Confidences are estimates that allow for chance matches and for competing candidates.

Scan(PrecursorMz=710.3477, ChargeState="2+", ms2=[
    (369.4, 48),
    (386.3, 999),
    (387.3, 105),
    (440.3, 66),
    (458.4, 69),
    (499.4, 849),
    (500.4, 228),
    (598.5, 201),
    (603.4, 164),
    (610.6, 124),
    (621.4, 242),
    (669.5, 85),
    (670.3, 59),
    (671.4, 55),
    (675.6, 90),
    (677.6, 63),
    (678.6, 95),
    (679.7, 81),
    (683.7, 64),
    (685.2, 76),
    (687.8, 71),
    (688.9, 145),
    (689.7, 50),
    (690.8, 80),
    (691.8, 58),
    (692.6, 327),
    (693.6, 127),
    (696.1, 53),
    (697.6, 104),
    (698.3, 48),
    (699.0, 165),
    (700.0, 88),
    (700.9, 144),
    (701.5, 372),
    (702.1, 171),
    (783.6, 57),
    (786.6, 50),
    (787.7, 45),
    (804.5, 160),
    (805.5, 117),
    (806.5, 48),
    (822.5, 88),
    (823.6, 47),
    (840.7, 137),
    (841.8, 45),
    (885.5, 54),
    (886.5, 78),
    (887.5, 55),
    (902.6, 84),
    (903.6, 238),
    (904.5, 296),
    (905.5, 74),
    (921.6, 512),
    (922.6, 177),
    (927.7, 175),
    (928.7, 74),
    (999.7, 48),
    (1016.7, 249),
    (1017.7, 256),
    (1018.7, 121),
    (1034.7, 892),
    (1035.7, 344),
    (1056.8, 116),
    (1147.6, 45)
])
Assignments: 386.3 y3, 499.4 y4, 598.5 y5, 669.5 y6, 783.6 y7, 840.7 y8, 927.7 y9, 1056.8 y10, 610.6 y11²⁺, 822.5 b8, 921.6 b9, 1034.7 b10, 369.4 y3-NH3, 804.5 b8-H2O, 903.6 b9-H2O, 904.5 b9-NH3, 1016.7 b10-H2O, 1017.7 b10-NH3, 701.5 parent-H2O²⁺, 387.3 y3 M+1, 500.4 y4 M+1, 841.8 y8 M+1, 905.5 b9-NH3 M+1, 922.6 b9 M+1, 928.7 y9 M+1, 1018.7 b10-NH3 M+1, 1035.7 b10 M+1
Putative IDs:
1. EAYESGNAVLPNR (99%)
PTMs: none
Chemical formula: C60H94N18O22
Monoisotopic mass: 1418.6790 Da
Precursor mass error: +1.3 ppm
Cleavages seen: 9 of 12
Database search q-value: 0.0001
Precursor neutral mass: 1418.681 Da
Residues the ladder does not order: E1-A2, P11-R13

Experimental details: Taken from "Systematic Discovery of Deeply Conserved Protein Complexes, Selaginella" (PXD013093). Taxon: Selaginella moellendorffii. Recorded for this sample: run type: fraction series; material: green tissue; extract: native protein extract, size exclusion chromatography; fraction: SEC fraction 20. Proteolytic enzyme: trypsin. Measurements were performed with Orbitrap Fusion Lumos as the instrument. The fragment scans are low resolution (about ±0.5 m/z).